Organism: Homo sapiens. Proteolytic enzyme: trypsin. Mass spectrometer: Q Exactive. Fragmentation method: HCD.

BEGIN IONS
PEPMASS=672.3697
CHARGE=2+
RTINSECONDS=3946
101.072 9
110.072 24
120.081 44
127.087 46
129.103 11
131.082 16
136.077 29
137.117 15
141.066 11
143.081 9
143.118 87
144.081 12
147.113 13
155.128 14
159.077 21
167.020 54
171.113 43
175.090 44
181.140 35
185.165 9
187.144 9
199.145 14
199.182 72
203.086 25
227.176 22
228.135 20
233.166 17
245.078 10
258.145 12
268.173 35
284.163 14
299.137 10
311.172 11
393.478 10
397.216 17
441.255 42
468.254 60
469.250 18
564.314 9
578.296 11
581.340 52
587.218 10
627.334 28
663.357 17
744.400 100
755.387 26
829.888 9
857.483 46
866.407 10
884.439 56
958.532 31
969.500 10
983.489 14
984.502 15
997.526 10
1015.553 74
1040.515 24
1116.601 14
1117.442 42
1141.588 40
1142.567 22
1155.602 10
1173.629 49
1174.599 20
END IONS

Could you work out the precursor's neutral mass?
1342.725 Da, from (m/z − 1.00728) × 2.

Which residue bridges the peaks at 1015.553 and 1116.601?
The residue matching the gap of 101.048 is threonine (T), residue mass 101.048.

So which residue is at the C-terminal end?
Arginine (R)

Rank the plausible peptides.
GLGTGTLYIAESR[Label:13C(6)]
Confidence: 99%

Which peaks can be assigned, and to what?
[(181.14, "y1"), (268.17, "y2"), (397.22, "y3"), (468.25, "y4"), (581.34, "y5"), (744.40, "y6"), (857.48, "y7"), (958.53, "y8"), (1015.55, "y9"), (1116.60, "y10"), (1173.63, "y11"), (171.11, "b2"), (228.14, "b3"), (564.31, "y5-NH3"), (1155.60, "y11-H2O"), (311.17, "b4-H2O"), (143.12, "a2"), (663.36, "parent-H2O++"), (131.08, "internal GT-CO"), (141.07, "internal GT-H2O"), (159.08, "internal GT"), (136.08, "immonium Y")]

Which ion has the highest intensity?
m/z 744.400 is identified as y6, representing the last 6 residues (YIAESR), charge 1+.